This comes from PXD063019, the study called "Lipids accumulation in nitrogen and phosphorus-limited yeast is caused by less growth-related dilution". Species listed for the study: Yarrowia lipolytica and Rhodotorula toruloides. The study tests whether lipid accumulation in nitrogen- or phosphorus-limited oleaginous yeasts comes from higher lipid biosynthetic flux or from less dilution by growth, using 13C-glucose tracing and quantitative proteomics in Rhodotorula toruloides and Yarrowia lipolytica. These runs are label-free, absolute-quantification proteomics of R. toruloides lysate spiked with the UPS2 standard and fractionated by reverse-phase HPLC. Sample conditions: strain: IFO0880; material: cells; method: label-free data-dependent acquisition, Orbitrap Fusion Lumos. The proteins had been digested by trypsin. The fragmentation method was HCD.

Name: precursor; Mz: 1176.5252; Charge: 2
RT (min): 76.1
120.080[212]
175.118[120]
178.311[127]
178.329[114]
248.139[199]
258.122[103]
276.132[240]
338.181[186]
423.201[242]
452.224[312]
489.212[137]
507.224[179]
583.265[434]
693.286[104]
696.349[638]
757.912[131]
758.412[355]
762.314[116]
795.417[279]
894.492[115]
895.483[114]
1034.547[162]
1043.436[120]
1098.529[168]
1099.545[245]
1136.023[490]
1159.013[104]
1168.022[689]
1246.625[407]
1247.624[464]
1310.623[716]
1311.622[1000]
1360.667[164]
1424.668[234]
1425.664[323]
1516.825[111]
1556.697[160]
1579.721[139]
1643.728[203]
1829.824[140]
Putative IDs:
#1 QFFTGESMNPDGM[Oxidation]VVLMNYR 99%
Formula: C102H154N26O32S3
Monoisotopic mass: 2351.0385 Da
Precursor error: -1.1 ppm
Share of listed intensity explained: 73%
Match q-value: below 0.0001
Measured neutral mass: 2351.036 Da
Specificity: one end was not made by the enzyme
Order not fixed by the main ion series: Q1-F2, T4-M8, P10-D11, G12-M13
Ion assignments:
120.080[212] = Imm-F
175.118[120] = y1
178.311[127] = ?
178.329[114] = ?
248.139[199] = a2
258.122[103] = b2-H2O
276.132[240] = b2
338.181[186] = y2
423.201[242] = b3
452.224[312] = y3
489.212[137] = ?
507.224[179] = b4-NH3
583.265[434] = y4
693.286[104] = b6-NH3
696.349[638] = y5
757.912[131] = ?
758.412[355] = ?
762.314[116] = ?
795.417[279] = y6
894.492[115] = y7
895.483[114] = ?
1034.547[162] = y9-CH4SO
1043.436[120] = ?
1098.529[168] = y9
1099.545[245] = ?
1136.023[490] = ?
1159.013[104] = ?
1168.022[689] = precursor-NH3 2+
1246.625[407] = y11-CH4SO
1247.624[464] = y11-CH4SO M+1
1310.623[716] = y11
1311.622[1000] = y11 M+1
1360.667[164] = y12-CH4SO
1424.668[234] = y12
1425.664[323] = y12 M+1
1516.825[111] = ?
1556.697[160] = ?
1579.721[139] = ?
1643.728[203] = ?
1829.824[140] = ?